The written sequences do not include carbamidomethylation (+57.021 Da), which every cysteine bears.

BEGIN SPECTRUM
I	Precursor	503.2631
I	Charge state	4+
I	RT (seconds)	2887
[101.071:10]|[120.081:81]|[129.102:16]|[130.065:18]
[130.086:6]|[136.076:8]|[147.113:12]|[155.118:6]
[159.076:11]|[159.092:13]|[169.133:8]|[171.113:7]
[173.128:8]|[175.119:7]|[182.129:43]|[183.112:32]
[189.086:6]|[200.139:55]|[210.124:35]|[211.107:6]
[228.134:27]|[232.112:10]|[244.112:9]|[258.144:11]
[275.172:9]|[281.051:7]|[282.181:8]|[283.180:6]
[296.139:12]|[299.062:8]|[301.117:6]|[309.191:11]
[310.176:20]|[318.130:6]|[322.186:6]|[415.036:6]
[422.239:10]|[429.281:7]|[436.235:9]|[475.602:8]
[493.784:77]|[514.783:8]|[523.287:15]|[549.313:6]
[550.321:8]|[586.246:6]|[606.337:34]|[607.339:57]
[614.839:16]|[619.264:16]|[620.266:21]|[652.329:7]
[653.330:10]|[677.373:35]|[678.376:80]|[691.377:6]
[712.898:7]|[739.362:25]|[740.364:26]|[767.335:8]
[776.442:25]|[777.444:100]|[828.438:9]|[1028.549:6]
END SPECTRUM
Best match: DAQGDVPVTVTVHDFPGKK (strong)
Modified residues: none | Elemental formula: C89H140N24O29 | Calculated monoisotopic mass: 2009.0218 Da | Mass error: +0.7 ppm | Share of listed intensity explained: 18% | Backbone bonds with an ion: 7 of 18 | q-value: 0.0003 | From protein: Complement C3 (C3, P01024) | Position in protein: 48-66 | Protein's organism: Homo sapiens | Measured neutral mass: 2009.023 Da | Peptide ends: one end was not made by the enzyme
Peak labels: 147.11 -> y1, 429.28 -> y4, 691.38 -> y6, 828.44 -> y7, 1028.55 -> y9, 514.78 -> y9++, 614.84 -> y11++, 712.90 -> y13++, 475.60 -> y13+++, 586.25 -> b6, 129.10 -> y1-H2O, 130.09 -> y1-NH3, 159.08 -> a2, 101.07 -> Imm-Q, 120.08 -> Imm-F

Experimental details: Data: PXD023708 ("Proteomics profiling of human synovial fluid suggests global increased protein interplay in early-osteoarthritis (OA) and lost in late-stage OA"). Species: Homo sapiens. Experimental condition: material: synovial fluid; clinical group: knee osteoarthritis. The proteins were cleaved with trypsin. For these measurements the instrument was Q Exactive HF-X and fragmentation was done by HCD.